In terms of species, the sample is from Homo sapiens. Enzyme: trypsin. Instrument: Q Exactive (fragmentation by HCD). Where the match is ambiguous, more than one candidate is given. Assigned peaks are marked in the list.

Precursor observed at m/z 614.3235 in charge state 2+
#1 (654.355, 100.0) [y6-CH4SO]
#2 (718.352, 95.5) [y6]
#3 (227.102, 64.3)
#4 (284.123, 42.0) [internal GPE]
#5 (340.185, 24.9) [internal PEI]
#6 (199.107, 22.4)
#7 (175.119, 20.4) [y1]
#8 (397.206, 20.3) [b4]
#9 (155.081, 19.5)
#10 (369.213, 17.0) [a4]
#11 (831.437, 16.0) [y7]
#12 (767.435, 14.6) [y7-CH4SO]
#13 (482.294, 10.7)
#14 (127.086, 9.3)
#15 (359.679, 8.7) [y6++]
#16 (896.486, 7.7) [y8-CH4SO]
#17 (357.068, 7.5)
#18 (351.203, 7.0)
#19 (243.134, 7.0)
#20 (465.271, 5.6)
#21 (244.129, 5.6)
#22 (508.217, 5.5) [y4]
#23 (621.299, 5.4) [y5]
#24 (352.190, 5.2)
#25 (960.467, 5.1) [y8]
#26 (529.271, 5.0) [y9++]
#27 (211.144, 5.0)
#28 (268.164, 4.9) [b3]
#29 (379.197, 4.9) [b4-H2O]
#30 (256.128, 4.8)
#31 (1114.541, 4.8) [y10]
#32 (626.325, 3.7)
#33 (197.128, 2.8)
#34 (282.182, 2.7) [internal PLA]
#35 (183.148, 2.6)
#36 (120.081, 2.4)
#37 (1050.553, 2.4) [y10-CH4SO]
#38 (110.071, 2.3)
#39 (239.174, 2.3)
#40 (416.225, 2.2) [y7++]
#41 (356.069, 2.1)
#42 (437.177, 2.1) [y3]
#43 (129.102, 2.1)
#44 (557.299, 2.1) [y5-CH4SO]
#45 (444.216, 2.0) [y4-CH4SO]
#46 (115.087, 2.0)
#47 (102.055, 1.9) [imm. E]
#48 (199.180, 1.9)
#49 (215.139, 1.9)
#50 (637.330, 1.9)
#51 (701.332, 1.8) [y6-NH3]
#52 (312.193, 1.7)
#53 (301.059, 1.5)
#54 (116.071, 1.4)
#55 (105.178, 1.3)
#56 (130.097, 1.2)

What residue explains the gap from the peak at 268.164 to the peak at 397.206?
The residue matching the gap of 129.042 is glutamate (E), residue mass 129.043.

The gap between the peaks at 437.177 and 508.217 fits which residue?
The interval measures 71.040 and matches alanine (A), residue mass 71.037.

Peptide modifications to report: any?
Yes (oxidation on M9).

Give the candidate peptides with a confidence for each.
LGPEIPLAM[Oxidation]DR
Confidence in the match: high
Runners-up: none found